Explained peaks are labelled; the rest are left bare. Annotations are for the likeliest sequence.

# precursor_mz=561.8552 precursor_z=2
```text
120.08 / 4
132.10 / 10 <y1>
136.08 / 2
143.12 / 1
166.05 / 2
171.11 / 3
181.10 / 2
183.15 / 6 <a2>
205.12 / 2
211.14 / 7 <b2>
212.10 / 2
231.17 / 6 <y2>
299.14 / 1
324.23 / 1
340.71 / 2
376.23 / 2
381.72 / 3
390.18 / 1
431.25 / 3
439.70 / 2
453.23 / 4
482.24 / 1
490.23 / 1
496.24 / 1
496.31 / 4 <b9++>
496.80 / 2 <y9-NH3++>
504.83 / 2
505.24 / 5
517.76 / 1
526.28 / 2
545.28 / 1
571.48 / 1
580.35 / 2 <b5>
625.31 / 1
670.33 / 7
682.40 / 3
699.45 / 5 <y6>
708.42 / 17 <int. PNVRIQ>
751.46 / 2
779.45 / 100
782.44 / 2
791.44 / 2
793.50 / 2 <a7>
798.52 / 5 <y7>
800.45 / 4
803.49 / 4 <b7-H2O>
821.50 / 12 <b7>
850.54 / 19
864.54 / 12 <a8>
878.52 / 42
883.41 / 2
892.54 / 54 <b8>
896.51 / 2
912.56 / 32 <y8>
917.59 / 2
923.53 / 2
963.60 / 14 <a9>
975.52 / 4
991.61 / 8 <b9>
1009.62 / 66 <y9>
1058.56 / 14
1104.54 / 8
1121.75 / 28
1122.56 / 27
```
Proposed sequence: IPNVRIQAVL (confidence 0.98)
PTMs: none
Formula: C51H91N15O13
Precursor mass error: +3.4 ppm
Explained intensity: 45%
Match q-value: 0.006
Species: Homo sapiens

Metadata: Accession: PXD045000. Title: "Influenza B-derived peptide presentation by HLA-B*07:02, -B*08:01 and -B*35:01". The sample originates from Homo sapiens. Recorded for this sample: strain: C1R.B*07:02; material: B-lymphoblastoid cells; genotype: transfected with HLA-B*07:02; treatment: uninfected; extract: HLA class I peptides immunopurified with W6/32 antibody; fraction: pool 4. The peptides were analyzed without enzymatic digestion. Spectra from Q Exactive.